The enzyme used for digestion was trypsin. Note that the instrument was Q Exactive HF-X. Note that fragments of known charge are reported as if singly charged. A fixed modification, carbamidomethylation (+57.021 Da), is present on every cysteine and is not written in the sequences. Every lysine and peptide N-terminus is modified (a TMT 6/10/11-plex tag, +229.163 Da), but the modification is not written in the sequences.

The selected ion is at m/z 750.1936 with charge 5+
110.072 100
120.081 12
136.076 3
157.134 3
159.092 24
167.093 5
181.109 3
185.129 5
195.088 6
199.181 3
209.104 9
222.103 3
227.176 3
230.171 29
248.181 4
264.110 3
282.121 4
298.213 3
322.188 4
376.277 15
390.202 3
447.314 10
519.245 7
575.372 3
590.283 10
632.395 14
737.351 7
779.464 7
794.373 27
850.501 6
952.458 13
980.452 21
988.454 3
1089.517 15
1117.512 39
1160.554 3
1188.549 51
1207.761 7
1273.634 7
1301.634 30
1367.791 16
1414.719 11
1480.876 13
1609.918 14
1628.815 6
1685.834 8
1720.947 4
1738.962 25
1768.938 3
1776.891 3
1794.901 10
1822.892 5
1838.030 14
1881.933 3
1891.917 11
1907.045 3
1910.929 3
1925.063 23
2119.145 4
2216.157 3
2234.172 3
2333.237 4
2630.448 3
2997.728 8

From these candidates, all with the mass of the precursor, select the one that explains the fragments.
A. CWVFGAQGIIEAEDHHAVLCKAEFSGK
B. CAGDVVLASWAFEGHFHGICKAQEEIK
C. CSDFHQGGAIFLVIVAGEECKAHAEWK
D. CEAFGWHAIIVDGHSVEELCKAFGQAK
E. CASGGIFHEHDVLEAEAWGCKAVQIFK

CEAFGWHAIIVDGHSVEELCKAFGQAK, candidate D.

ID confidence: 99%
Ions assigned: 110.072 imm H | 120.081 imm F | 157.134 AI-CO internal | 159.092 imm W | 167.093 GH-CO internal | 181.109 HA-CO internal | 185.129 AI internal | 195.088 GH internal | 199.181 II-CO internal | 209.104 HA internal | 227.176 II internal | 230.171 intact tag | 264.110 GHS-H2O internal | 282.121 GHS internal | 298.213 AII internal | 322.188 HAI internal | 376.277 y1 | 390.202 b1 | 447.314 y2 | 519.245 b2 | 575.372 y3 | 590.283 b3 | 632.395 y4 | 737.351 b4 | 779.464 y5 | 794.373 b5 | 850.501 y6 | 952.458 a6 | 980.452 b6 | 1089.517 a7 | 1117.512 b7 | 1160.554 a8 | 1188.549 b8 | 1207.761 y7 | 1273.634 a9 | 1301.634 b9 | 1367.791 y8 | 1414.719 b10 | 1480.876 y9 | 1609.918 y10 | 1628.815 b12 | 1685.834 b13 | 1720.947 y11-H2O | 1738.962 y11 | 1794.901 a14 | 1822.892 b14 | 1838.030 y12 | 1891.917 b15-H2O | 1907.045 y13-H2O | 1925.063 y13 | 2119.145 y15 | 2216.157 y16-H2O | 2234.172 y16 | 2333.237 y17 | 2630.448 y20